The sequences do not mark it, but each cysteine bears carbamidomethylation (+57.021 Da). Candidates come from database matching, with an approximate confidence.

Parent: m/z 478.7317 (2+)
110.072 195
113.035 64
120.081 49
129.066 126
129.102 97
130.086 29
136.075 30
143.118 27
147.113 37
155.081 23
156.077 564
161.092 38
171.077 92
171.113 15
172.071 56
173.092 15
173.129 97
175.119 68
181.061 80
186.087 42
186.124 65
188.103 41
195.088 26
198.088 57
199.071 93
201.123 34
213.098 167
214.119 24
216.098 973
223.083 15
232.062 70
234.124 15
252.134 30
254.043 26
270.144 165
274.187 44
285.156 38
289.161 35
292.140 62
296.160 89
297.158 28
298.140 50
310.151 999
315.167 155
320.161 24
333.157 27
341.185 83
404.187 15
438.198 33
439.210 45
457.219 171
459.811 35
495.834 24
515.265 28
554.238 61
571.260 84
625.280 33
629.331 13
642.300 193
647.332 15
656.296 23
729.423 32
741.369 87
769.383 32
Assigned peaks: y1 +H at 156.08 | y2 +G at 213.10 | y3 +P at 310.15 | y4 +F at 457.22 | y5 +N at 571.26 | y6 +A at 642.30 | y7 +V at 741.37 | b2 +TN at 216.10 | b3 +V at 315.17 | y2-H2O at 195.09 | y3-H2O at 292.14 | y4-H2O at 439.21 | y5-NH3 at 554.24 | y6-NH3 at 625.28 | b2-H2O at 198.09 | b2-NH3 at 199.07 | b3-H2O at 297.16 | b3-NH3 at 298.14 | a2 at 188.10 | VA-CO internal at 143.12 | PG internal at 155.08 | VA internal at 171.11 | AN internal at 186.09 | NV-CO internal at 186.12 | NV internal at 214.12 | NVA internal at 285.16 | ANF internal at 333.16 | imm. H at 110.07 | imm. F at 120.08
Matches:
1. TNVANFPGH | 99%
Precursor error: -2.4 ppm | Order not shown by the fragments: T1-N2

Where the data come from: Sample from Homo sapiens. Fragmentation = HCD.